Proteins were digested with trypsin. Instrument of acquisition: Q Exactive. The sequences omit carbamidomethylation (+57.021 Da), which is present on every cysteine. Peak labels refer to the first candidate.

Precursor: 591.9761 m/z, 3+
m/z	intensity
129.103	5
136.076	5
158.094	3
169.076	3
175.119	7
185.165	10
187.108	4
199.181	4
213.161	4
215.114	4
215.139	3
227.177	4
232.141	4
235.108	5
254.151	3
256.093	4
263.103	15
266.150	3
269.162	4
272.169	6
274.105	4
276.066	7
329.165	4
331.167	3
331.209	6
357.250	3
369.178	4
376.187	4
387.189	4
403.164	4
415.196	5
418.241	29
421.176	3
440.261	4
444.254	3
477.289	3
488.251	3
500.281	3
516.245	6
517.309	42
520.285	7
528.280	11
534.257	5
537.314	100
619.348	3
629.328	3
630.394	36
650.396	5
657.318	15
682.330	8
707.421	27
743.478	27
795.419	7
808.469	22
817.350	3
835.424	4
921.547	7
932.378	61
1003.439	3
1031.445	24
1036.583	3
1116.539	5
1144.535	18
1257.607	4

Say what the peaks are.
175.119	y1 +R
232.141	y2 +G
331.209	y3 +V
418.241	y4 +S
517.309	y5 +V
630.394	y6 +L
743.478	y7 +L
415.196	b3 +REE
528.280	b4 +L
657.318	b5 +E
329.165	b5++
817.350	b6 +C
932.378	b7 +D
1031.445	b8 +V
1144.535	b9 +L
1257.607	b10 +L
158.094	y1-NH3
215.114	y2-NH3
500.281	y5-NH3
629.328	a5
1116.539	a9
185.165	int. VL-CO
187.108	int. VS
199.181	int. LL-CO
213.161	int. VL
227.177	int. LL
276.066	int. CD
403.164	int. LEC

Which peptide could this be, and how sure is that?
REELECDVLLVSVGR - 0.99
Likely interfering peptide: FDLTGIPPAPR/2 at m/z 592.33, with b2 263.103, b3 376.187, y4 440.261, b5 534.257, y5 537.314, y6 650.396, y7 707.421, y8 808.469, y9 921.547, y10 1036.583